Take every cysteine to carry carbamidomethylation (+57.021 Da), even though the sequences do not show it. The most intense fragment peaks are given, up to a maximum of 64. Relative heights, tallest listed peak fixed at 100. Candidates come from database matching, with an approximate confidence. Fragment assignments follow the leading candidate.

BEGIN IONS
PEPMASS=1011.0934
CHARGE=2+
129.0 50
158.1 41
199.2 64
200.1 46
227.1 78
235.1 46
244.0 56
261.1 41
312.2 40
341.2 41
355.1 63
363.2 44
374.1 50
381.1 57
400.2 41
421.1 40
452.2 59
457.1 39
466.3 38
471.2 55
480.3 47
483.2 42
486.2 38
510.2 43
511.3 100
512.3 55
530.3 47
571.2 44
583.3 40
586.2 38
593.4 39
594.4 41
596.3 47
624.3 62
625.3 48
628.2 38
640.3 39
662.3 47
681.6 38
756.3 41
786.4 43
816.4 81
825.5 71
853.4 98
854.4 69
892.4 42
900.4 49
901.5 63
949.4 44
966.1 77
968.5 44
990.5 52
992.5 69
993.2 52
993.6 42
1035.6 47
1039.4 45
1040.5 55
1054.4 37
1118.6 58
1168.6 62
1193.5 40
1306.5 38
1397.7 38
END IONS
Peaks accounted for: 129.0: y1-H2O, 261.1: y2 or b2, 374.1: y3 or b3, 511.3: b4, 530.3: y5, 624.3: b5, 756.3: y7 or y15²⁺, 853.4: y8, 854.4: y8+i, 968.5: b9, 1168.6: b11, 1397.7: y14
Top hit: LFIHLAGSEVTPLLGVLNK (probable)
Modifications: none; Chemical formula: C95H157N23O25; Theoretical neutral mass: 2020.1721 Da; Backbone bonds with an ion: 5 of 18; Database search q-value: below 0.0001; From protein: DUF1517 domain-containing protein (Tery_0575, Q118Q4); Protein positions: 22-40; Organism: Trichodesmium erythraeum

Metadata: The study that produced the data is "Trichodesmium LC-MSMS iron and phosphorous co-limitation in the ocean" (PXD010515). Species sampled: Trichodesmium erythraeum IMS101. Sample conditions: strain: IMS101. The protease used was trypsin. The data come from Orbitrap Fusion. MS2 resolution: low (0.5 m/z tolerance).